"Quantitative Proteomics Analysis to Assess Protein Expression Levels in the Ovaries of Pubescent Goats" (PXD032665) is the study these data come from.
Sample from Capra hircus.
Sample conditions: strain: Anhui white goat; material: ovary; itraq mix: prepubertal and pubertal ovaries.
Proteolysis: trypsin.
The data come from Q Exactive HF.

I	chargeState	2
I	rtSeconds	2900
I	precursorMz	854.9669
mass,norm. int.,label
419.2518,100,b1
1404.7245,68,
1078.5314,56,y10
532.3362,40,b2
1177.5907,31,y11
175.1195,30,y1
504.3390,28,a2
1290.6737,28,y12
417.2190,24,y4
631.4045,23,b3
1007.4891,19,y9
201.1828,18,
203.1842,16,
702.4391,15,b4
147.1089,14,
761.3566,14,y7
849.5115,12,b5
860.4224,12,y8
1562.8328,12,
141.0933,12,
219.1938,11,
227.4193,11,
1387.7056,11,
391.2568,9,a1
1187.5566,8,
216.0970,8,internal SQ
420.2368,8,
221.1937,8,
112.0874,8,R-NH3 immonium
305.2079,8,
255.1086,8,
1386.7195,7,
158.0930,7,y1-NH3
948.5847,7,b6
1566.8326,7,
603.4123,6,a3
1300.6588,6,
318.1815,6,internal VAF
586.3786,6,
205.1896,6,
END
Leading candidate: [iTRAQ8plex]-NLVAFVSQEAGNR
Assignment confidence: 0.99
Modified residues: an iTRAQ 8-plex tag on the N-terminus | Formula: C67[13C]7H121N22[15N]O23 | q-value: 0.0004 | Source protein: Proteasome assembly chaperone 3 (PSMG3, A0A452DKV5) | Protein positions: 81-93 | Precursor neutral mass: 1707.919 Da